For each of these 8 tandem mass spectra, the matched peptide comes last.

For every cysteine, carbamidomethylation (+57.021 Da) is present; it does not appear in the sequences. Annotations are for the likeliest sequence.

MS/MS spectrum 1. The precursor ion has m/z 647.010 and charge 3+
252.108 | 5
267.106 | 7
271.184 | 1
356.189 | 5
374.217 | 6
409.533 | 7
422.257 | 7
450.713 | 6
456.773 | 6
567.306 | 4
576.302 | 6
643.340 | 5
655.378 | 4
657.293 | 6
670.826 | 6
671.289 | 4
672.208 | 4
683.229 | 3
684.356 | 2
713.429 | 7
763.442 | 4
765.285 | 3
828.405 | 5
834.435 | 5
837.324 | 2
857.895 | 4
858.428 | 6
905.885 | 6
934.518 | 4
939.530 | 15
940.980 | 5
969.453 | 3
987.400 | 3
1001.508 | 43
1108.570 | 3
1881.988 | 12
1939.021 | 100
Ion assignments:
y6: 713.429
y8: 939.530
y10++: 576.302
b12++: 670.826
b15++: 834.435
y3-NH3: 356.189
y10-H2O++: 567.306
p: 1939.021
Putative IDs:
1. RRPGPHSPDPENLLTPR (very likely)
Formula: C83H135N29O25
Calculated monoisotopic mass: 1938.0184 Da
Neutral mass: 1938.008 Da

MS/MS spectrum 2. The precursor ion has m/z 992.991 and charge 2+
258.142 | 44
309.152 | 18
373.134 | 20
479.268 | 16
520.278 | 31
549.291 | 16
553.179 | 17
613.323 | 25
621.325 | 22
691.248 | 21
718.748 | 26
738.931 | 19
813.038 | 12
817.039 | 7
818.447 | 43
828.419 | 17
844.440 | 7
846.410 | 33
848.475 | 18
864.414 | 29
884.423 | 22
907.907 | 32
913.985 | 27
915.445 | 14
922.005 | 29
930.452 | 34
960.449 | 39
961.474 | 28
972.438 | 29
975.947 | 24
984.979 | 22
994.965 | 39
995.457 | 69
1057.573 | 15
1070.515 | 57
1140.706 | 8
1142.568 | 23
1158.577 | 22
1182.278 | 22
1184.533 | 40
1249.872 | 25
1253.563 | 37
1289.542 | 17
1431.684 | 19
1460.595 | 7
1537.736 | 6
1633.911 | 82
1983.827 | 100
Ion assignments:
y9: 1070.515
y16++: 864.414
b3: 258.142
b7: 613.323
b9: 828.419
b10: 915.445
b11-NH3: 995.457
Putative IDs:
1. SGILGQGSQSPEPQWQSAK (very likely)
Formula: C85H133N25O30
Calculated monoisotopic mass: 1983.9650 Da
Neutral mass: 1983.967 Da

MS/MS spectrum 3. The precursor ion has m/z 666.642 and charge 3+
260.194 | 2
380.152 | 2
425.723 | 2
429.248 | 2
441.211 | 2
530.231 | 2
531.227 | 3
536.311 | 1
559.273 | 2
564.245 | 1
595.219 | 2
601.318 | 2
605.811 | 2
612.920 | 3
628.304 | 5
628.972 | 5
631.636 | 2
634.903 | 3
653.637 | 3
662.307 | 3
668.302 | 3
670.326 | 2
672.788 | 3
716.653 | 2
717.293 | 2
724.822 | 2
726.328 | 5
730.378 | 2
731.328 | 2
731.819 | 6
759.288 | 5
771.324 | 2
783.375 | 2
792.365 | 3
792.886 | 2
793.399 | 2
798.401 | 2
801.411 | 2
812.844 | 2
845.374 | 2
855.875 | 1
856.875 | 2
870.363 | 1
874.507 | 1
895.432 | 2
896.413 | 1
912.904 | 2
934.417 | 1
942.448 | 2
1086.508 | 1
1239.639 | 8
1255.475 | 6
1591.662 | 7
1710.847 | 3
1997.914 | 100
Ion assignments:
y2: 260.194
y4: 536.311
y6: 798.401
y10: 1239.639
y14: 1710.847
y16+++: 628.304
b5: 530.231
b7: 759.288
b7++: 380.152
b13++: 731.819
b14: 1591.662
y7-H2O: 895.432
y7-NH3: 896.413
y13-NH3++: 783.375
p: 1997.914
Putative IDs:
1. DGDKNNDGRIDFDEFLK (very likely)
Formula: C85H128N24O32
Calculated monoisotopic mass: 1996.9126 Da
Neutral mass: 1996.904 Da

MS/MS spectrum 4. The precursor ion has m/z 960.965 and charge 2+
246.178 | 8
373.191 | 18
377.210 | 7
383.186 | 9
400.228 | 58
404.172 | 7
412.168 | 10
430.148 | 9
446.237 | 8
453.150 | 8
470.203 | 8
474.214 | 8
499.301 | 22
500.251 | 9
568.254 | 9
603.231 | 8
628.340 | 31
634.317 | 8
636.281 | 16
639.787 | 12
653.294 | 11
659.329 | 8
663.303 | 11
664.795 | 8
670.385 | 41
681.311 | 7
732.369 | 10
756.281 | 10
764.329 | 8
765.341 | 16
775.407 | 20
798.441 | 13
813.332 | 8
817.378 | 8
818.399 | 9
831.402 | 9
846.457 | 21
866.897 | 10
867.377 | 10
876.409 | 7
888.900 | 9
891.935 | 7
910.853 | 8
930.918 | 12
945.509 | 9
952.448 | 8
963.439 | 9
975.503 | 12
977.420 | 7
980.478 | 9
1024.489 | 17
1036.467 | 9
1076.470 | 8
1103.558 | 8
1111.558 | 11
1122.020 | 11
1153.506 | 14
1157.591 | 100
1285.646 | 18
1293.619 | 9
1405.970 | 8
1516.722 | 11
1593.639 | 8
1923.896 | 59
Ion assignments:
y6: 670.385
y7: 798.441
y8: 945.509
y10: 1157.591
y11: 1285.646
y13: 1516.722
b6: 636.281
b7: 764.329
y11-H2O++: 634.317
y15-H2O++: 866.897
p-NH3++: 952.448
Putative IDs:
1. IGAYCAQPDFQPDIIGR (very likely)
Formula: C85H129N23O26S
Calculated monoisotopic mass: 1919.9200 Da
Neutral mass: 1919.915 Da

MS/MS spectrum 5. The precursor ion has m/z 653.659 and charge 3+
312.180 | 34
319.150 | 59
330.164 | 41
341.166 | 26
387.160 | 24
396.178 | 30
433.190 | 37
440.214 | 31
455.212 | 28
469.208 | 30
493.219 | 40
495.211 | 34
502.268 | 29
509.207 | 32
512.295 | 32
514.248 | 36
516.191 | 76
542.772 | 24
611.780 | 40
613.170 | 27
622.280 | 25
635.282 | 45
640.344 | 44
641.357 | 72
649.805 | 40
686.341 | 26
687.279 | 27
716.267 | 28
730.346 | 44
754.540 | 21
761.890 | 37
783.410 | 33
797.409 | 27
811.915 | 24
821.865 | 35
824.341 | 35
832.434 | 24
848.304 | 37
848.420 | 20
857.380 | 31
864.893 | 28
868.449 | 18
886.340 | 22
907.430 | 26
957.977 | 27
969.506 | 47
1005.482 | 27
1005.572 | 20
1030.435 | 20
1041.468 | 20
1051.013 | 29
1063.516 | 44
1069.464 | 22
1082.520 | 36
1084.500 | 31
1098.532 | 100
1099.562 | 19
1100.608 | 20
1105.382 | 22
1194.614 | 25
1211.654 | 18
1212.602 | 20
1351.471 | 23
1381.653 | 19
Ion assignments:
y2: 312.180
y5: 640.344
y8: 969.506
y9: 1098.532
y10: 1211.654
b3: 330.164
y10-NH3: 1194.614
Putative IDs:
1. TLDSTTELESELSQLHR (very likely)
Formula: C81H135N23O33
Calculated monoisotopic mass: 1957.9593 Da
Neutral mass: 1957.955 Da

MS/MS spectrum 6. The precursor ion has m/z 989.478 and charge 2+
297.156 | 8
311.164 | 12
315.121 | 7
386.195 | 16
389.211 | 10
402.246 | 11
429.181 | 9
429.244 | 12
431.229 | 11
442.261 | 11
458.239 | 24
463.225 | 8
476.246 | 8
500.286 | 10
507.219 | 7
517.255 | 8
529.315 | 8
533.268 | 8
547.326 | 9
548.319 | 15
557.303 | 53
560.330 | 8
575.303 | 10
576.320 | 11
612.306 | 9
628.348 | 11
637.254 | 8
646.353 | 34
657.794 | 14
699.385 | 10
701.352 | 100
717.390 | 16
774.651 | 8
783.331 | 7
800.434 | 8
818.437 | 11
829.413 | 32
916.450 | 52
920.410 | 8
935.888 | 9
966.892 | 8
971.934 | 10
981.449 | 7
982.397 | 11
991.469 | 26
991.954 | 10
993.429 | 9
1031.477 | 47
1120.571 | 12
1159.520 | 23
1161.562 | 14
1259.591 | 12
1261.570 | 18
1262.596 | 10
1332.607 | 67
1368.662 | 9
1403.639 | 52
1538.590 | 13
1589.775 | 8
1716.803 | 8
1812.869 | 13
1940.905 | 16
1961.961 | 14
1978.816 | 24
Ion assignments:
y3: 402.246
y6: 701.352
y7: 829.413
y8: 916.450
y9: 1031.477
y11: 1261.570
y12: 1332.607
y13: 1403.639
b3: 389.211
b4: 476.246
b6: 646.353
b7: 717.390
b8: 818.437
y12-H2O++: 657.794
y17-H2O: 1812.869
b4-H2O: 458.239
b5-H2O: 557.303
b6-H2O: 628.348
b7-H2O: 699.385
b8-H2O: 800.434
b12-H2O: 1259.591
Putative IDs:
1. FLQSVAATEDSQPSDNLR (near certain)
Formula: C83H132N24O32
Calculated monoisotopic mass: 1976.9439 Da
Neutral mass: 1976.941 Da

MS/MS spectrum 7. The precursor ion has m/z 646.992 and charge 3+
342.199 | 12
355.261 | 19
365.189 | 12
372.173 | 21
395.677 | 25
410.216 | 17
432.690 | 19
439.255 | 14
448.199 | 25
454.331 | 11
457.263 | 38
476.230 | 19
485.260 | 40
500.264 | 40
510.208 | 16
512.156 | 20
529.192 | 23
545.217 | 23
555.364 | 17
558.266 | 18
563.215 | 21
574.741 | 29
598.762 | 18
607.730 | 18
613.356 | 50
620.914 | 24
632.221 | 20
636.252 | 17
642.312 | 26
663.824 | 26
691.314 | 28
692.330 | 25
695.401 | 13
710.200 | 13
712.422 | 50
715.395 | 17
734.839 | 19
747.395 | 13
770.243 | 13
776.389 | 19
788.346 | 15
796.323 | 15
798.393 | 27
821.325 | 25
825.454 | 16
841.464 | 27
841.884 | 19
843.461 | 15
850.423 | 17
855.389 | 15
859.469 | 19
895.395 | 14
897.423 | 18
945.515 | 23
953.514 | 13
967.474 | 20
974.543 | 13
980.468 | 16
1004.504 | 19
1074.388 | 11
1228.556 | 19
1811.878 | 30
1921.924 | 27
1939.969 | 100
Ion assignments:
y4: 448.199
y6: 691.314
y8: 967.474
y11++: 663.824
b4: 500.264
b5: 613.356
b6: 712.422
b7: 841.464
y5-H2O: 545.217
y15-NH3++: 897.423
b6-NH3: 695.401
ELV internal: 342.199
LEE internal: 372.173
LEEL internal: 485.260
Putative IDs:
1. KLEELVEMIYKDDGEK (very likely)
Formula: C85H139N19O30S
Calculated monoisotopic mass: 1937.9656 Da
Neutral mass: 1937.954 Da

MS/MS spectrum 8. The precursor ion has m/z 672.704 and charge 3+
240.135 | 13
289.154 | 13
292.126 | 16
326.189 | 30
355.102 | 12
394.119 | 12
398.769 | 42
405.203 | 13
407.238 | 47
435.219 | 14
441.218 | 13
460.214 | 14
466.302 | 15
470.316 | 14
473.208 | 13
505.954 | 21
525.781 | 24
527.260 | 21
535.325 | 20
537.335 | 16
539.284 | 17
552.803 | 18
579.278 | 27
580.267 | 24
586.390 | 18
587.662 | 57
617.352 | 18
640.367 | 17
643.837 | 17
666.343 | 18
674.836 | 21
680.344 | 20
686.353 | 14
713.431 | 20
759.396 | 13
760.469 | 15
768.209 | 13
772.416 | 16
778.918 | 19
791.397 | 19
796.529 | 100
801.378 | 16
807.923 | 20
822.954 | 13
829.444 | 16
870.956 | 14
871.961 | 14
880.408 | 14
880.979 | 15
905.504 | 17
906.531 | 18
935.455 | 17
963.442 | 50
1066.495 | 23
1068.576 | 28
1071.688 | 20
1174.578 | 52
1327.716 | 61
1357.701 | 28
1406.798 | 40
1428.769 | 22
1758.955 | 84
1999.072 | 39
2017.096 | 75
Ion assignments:
y6: 586.390
y8: 796.529
y8++: 398.769
y16: 1758.955
b13++: 772.416
b14++: 807.923
y15-NH3++: 822.954
b2-H2O: 240.135
b9-NH3: 1066.495
PLLAA internal: 466.302
Putative IDs:
1. EKPQQHSFTHPLLAAALK (very likely)
Formula: C92H146N26O25
Calculated monoisotopic mass: 2015.0952 Da
Neutral mass: 2015.090 Da

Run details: This sample is of Mus musculus origin. Enzyme: trypsin. Spectrometer: timsTOF Pro. Fragment m/z values are singly charged equivalents where a charge could be assigned, and as recorded otherwise.